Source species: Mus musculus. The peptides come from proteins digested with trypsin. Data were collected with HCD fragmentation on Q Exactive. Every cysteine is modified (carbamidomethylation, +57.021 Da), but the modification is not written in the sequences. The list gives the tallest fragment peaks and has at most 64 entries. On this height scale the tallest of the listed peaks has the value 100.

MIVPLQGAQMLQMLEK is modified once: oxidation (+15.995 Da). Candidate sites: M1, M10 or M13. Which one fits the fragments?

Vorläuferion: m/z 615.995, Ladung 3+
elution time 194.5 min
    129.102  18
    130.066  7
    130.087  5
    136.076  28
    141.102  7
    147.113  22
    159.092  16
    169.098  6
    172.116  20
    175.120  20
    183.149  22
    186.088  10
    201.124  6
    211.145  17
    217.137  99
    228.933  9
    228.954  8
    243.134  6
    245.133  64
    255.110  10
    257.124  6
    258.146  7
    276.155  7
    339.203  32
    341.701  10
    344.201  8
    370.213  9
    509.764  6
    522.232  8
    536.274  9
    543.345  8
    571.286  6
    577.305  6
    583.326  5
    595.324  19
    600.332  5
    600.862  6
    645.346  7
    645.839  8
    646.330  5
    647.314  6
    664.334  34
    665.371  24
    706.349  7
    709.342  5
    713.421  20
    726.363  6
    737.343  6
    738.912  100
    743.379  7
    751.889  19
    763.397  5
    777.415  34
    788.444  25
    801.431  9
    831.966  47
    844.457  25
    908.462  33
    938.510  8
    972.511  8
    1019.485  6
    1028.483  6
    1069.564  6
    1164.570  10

The position is M13, as in MIVPLQGAQMLQM[+15.9949]LEK. Ion evidence (y4 at 536.274, y5 at 664.334 and y6 at 777.415) fits M13, not M10. Judged by b2 at 245.133, y5 at 664.334 and y6 at 777.415, the fit is to M13 and not to M1.

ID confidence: near certain
Ion assignments:
129.102  y1-18
130.066  y2-17^2
130.087  y1-17
147.113  y1
183.149  PL-28 internal
186.088  QG internal
211.145  PL internal
217.137  a2
243.134  LE internal
245.133  b2
257.124  QGA internal
258.146  y2-18
276.155  y2
339.203  PLQ internal
344.201  b3
509.764  y8-18^2
536.274  y4
595.324  PLQGAQ internal
600.332  y5-64
646.330  y5-18
647.314  y5-17
664.334  y5
665.371  b6-17
713.421  y6-64
743.379  y13-17^2
751.889  y13^2
777.415  y6
801.431  y14^2
844.457  y7-64
908.462  y7
938.510  b9
1019.485  y8-17
1069.564  b10
1164.570  y10